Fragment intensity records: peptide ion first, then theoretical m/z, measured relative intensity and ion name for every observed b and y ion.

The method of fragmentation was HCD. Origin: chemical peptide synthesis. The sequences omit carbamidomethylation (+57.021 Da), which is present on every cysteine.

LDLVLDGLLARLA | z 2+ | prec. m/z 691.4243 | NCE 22
(203.14, 23) [y2] (229.12, 19) [b2] (342.20, 90) [b3]
(359.24, 36) [y3] (430.28, 54) [y4] (441.27, 88) [b4]
(471.29, 2) [y9++] (520.83, 3) [y10++] (543.36, 45) [y5]
(554.35, 30) [b5] (577.37, 14) [y11++] (590.36, 100) [b11++]
(634.88, 1) [y12++] (646.90, 25) [b12++] (656.45, 10) [y6]
(669.38, 20) [b6] (713.47, 43) [y7] (726.40, 9) [b7]
(828.49, 61) [y8] (839.49, 17) [b8] (941.58, 76) [y9]
(952.57, 10) [b9] (1023.61, 5) [b10] (1040.65, 16) [y10]
(1153.73, 4) [y11] (1179.71, 12) [b11] (1268.76, 2) [y12]

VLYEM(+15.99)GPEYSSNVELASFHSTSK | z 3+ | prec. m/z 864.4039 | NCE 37
(147.11, 15) [y1] (213.16, 94) [b2] (234.14, 26) [y2]
(280.15, 3) [y5++] (335.19, 19) [y3] (376.22, 18) [b3]
(397.20, 7) [y7++] (422.22, 71) [y4] (432.71, 6) [y8++]
(505.27, 15) [b4] (559.28, 98) [y5] (652.30, 12) [b5]
(706.35, 39) [y6] (709.32, 10) [b6] (747.37, 3) [y14++]
(793.38, 91) [y7] (806.38, 3) [b7] (864.42, 100) [y8]
(935.42, 31) [b8] (941.94, 4) [y17++] (970.46, 5) [y18++]
(977.51, 63) [y9] (1098.48, 8) [b9] (1106.55, 76) [y10]
(1185.51, 4) [b10] (1205.62, 20) [y11] (1319.66, 10) [y12]
(1386.59, 5) [b12] (1406.69, 16) [y13] (1493.72, 18) [y14]
(1656.79, 5) [y15]

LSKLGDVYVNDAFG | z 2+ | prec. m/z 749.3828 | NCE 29
(201.12, 6) [b2] (223.11, 100) [y2] (294.14, 7) [y3]
(329.22, 7) [b3] (357.21, 4) [b7++] (409.17, 2) [y4]
(438.74, 5) [b8++] (442.30, 9) [b4] (488.28, 6) [b9++]
(499.32, 6) [b5] (523.21, 4) [y5] (545.30, 4) [b10++]
(602.81, 36) [b11++] (614.35, 14) [b6] (622.28, 3) [y6]
(638.33, 9) [b12++] (711.87, 2) [b13++] (713.42, 32) [b7]
(785.35, 4) [y7] (876.48, 33) [b8] (975.55, 25) [b9]
(1089.59, 7) [b10] (1204.62, 16) [b11] (1275.66, 44) [b12]
(1297.64, 2) [y12] (1384.67, 1) [y13]

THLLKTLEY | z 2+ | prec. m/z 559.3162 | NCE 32
(182.08, 38) [y1] (239.11, 100) [b2] (311.12, 5) [y2]
(352.20, 46) [b3] (404.26, 8) [b7++] (465.28, 18) [b4]
(468.78, 8) [b8++] (508.79, 22) [y8++] (525.26, 3) [y4]
(593.38, 6) [b5] (653.35, 14) [y5] (694.42, 9) [b6]
(766.43, 18) [y6] (807.51, 3) [b7] (879.52, 24) [y7]
(936.55, 6) [b8]

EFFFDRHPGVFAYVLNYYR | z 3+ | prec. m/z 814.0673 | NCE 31
(175.12, 49) [y1] (277.12, 46) [b2] (338.18, 8) [y2]
(424.19, 9) [b3] (501.25, 15) [y3] (567.26, 67) [b9++]
(615.29, 52) [y4] (616.80, 55) [b10++] (690.33, 62) [b11++]
(725.85, 55) [b12++] (728.37, 97) [y5] (731.38, 16) [y12++]
(807.38, 25) [b13++] (827.44, 70) [y6] (842.38, 25) [b6]
(877.96, 21) [y14++] (935.47, 26) [y15++] (979.44, 85) [b7]
(990.50, 100) [y7] (1009.01, 26) [y16++] (1061.54, 78) [y8]
(1082.54, 36) [y17++] (1208.61, 70) [y9] (1232.58, 11) [b10]
(1307.68, 14) [y10] (1364.70, 7) [y11] (1461.75, 11) [y12]

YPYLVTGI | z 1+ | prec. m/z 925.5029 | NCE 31
(132.10, 2) [y1] (189.12, 3) [y2] (261.12, 100) [b2]
(290.17, 14) [y3] (389.24, 3) [y4] (424.19, 85) [b3]
(502.32, 3) [y5] (537.27, 82) [b4] (636.34, 36) [b5]
(737.39, 10) [b6] (762.44, 5) [y7] (794.41, 5) [b7]

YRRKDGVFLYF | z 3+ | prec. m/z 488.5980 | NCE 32
(166.09, 60) [y1] (302.69, 1) [b4++] (329.15, 8) [y2]
(360.20, 9) [b5++] (438.25, 6) [b7++] (476.27, 2) [b3]
(511.78, 48) [b8++] (568.32, 100) [b9++] (649.85, 38) [b10++]
(650.86, 10) [y10++] (1022.55, 2) [b8]

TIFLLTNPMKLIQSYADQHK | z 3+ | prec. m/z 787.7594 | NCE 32
(147.11, 7) [y1] (215.14, 100) [b2] (284.17, 27) [y2]
(362.21, 86) [b3] (412.23, 24) [y3] (424.70, 6) [y7++]
(475.29, 40) [b4] (488.73, 5) [y8++] (527.26, 16) [y4]
(545.27, 1) [y9++] (580.33, 9) [b10++] (588.38, 8) [b5]
(598.29, 28) [y5] (636.87, 1) [b11++] (665.86, 8) [y11++]
(689.42, 4) [b6] (731.38, 4) [y12++] (761.36, 23) [y6]
(779.91, 62) [y13++] (803.47, 7) [b7] (836.93, 25) [y14++]
(848.39, 62) [y7] (887.45, 79) [y15++] (943.99, 71) [y16++]
(976.45, 52) [y8] (1000.54, 44) [y17++] (1031.56, 8) [b9]
(1039.55, 1) [b18++] (1074.07, 92) [y18++] (1089.53, 26) [y9]
(1159.65, 9) [b10] (1202.62, 23) [y10] (1272.74, 30) [b11]
(1330.71, 6) [y11] (1385.82, 7) [b12] (1558.80, 5) [y13]

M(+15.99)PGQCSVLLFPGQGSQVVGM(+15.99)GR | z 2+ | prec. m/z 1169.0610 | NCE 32
(175.12, 3) [y1] (232.14, 5) [y2] (245.10, 6) [b2]
(430.18, 11) [b4] (436.20, 12) [y4] (535.27, 6) [y5]
(590.21, 6) [b5] (677.24, 4) [b6] (776.31, 9) [b7]
(889.39, 9) [b8] (906.45, 10) [y9] (1002.47, 12) [b9]
(1034.50, 2) [y10] (1091.53, 7) [y11] (1149.54, 5) [b10]
(1188.58, 100) [y12] (1335.65, 39) [y13] (1448.73, 18) [y14]
(1561.82, 17) [y15] (1907.95, 3) [y18]

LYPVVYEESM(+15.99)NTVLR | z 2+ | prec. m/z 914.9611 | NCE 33
(175.12, 29) [y1] (277.15, 42) [b2] (288.20, 18) [y2]
(374.21, 21) [b3] (387.27, 11) [y3] (473.28, 13) [b4]
(488.32, 5) [y4] (572.34, 4) [b5] (602.36, 17) [y5]
(629.29, 3) [y10++] (678.83, 3) [y11++] (749.40, 15) [y6]
(776.89, 25) [y13++] (836.43, 38) [y7] (965.47, 51) [y8]
(1094.51, 53) [y9] (1257.58, 100) [y10] (1356.65, 62) [y11]
(1455.71, 8) [y12] (1552.77, 9) [y13]

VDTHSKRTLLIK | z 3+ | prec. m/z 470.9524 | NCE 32
(147.11, 71) [y1] (187.14, 3) [y3++] (215.10, 29) [b2]
(260.20, 24) [y2] (316.15, 1) [b3] (373.28, 6) [y3]
(436.31, 3) [y7++] (453.21, 3) [b4] (463.25, 2) [b8++]
(479.82, 24) [y8++] (486.36, 2) [y4] (519.79, 17) [b9++]
(540.24, 2) [b5] (548.35, 46) [y9++] (576.33, 41) [b10++]
(587.41, 2) [y5] (598.88, 66) [y10++] (632.87, 9) [b11++]
(656.39, 100) [y11++] (743.51, 4) [y6] (871.61, 5) [y7]
(958.64, 21) [y8] (1038.57, 2) [b9] (1095.70, 2) [y9]
(1151.65, 4) [b10]

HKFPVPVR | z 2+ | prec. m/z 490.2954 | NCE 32
(175.12, 24) [y1] (266.16, 25) [b2] (371.24, 7) [y3]
(413.23, 9) [b3] (421.77, 5) [y7++] (470.31, 4) [y4]
(567.36, 64) [y5] (714.43, 100) [y6] (842.52, 20) [y7]

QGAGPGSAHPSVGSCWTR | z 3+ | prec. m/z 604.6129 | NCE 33
(175.12, 8) [y1] (186.09, 7) [b2] (257.12, 6) [b3]
(276.17, 1) [y2] (311.64, 1) [y4++] (314.15, 1) [b4]
(462.25, 4) [y3] (525.25, 33) [y9++] (593.77, 9) [y10++]
(622.28, 4) [y4] (672.81, 6) [y12++] (701.32, 29) [y13++]
(709.31, 7) [y5] (749.85, 32) [y14++] (763.35, 3) [b9]
(766.33, 38) [y6] (778.36, 24) [y15++] (813.88, 10) [y16++]
(842.39, 10) [y17++] (865.40, 18) [y7] (952.43, 25) [y8]
(1049.48, 100) [y9] (1186.54, 5) [y10]

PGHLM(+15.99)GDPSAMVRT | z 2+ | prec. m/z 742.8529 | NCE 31
(276.17, 2) [y2] (292.14, 31) [b3] (405.22, 18) [b4]
(490.22, 10) [b10++] (552.26, 8) [b5] (665.82, 33) [y12++]
(683.32, 8) [b13++] (694.33, 16) [y13++] (724.31, 46) [b7]
(761.40, 100) [y7] (933.45, 18) [y9] (979.43, 3) [b10]
(1080.48, 20) [y10] (1110.47, 3) [b11] (1193.57, 15) [y11]